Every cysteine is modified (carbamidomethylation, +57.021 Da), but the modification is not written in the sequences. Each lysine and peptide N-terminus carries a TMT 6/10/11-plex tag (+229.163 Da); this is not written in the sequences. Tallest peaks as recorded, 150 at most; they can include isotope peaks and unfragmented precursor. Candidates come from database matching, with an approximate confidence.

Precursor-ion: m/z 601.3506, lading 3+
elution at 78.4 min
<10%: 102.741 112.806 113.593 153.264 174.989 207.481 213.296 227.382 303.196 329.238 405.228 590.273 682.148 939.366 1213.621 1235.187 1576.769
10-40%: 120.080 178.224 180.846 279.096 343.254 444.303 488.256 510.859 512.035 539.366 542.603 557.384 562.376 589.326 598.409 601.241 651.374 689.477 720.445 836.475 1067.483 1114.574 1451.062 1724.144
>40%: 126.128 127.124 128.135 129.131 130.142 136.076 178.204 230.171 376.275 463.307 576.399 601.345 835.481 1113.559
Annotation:
| m/z | ion |
|---|---|
| 376.275 | y1 |
| 463.307 | y2 |
| 576.399 | y3 |
| 689.477 | y4 |
| 343.254 | b1 |
| 444.303 | b2 |
| 557.384 | b3 |
| 720.445 | b4 |
| 835.481 | b5 |
| 1113.559 | b7 |
| 539.366 | b3-18 |
| 601.345 | precursor^3 |
| 279.096 | int YD |
| 136.076 | imm. Y |
| 230.171 | cleaved tag |
| 126.128 | reporter |
| 127.124 | reporter |
| 128.135 | reporter |
| 129.131 | reporter |
| 130.142 | reporter |
Peptide candidates:
#1 ITLYDYDLLSK	high
Modifications: only the fixed ones; Chemical formula: C79[13C]8H138N14[15N]2O24; Error: +1.1 ppm; Matched intensity: 70%; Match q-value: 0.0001; Protein match: Dysferlin (Dysf, Q9ESD7); Position in protein: 1655-1665; Organism: Mus musculus; Observed mass: 1801.030 Da; Order not fixed by the main ion series: Y6-D7

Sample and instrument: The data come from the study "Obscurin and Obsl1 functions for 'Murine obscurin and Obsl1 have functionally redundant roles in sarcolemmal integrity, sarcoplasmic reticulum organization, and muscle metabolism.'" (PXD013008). Sample source (organism): Mus musculus. The proteins were cleaved with trypsin. Fragmentation: HCD; instrument: LTQ Orbitrap Elite.